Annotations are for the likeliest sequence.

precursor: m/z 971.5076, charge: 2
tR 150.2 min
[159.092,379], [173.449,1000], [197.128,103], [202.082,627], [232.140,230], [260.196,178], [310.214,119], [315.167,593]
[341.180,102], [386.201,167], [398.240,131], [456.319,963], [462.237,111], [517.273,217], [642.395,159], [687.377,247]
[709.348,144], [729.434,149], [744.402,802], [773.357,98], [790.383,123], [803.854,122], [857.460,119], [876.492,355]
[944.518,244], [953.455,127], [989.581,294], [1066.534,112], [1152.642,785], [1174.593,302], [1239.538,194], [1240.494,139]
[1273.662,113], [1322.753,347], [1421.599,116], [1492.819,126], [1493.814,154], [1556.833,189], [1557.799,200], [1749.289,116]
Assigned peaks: 159.092 is immonium W | 197.128 is internal PV | 202.082 is b2 | 260.196 is y2 | 310.214 is internal PVL | 315.167 is b3 | 386.201 is b4 | 456.319 is y4 | 642.395 is y5 | 729.434 is y6 | 773.357 is b8-NH3 | 790.383 is b8 | 876.492 is y7 | 953.455 is b9 | 989.581 is y8 | 1066.534 is b10 | 1152.642 is y9 | 1322.753 is y11 | 1492.819 is y13-CH4SO | 1493.814 is y13-CH4SO M+1 | 1556.833 is y13
Possible sequences:
- SNLASM[Oxidation]GIYIFSWPVLK | near certain
Modifications: oxidation on M6
Molecular formula: C92H140N20O24S
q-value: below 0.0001
Observed mass: 1941.001 Da
Order taken from the database: S1-N2, S5-M6, G7-I8, P14-V15, L16-K17

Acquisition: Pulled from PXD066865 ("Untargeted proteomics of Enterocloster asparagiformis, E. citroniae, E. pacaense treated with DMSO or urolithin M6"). Recorded for this sample: material: cell lysate; treatment: vehicle (DMSO); time: 4 h. Peptides were generated by digestion with trypsin. Recorded on Orbitrap Fusion.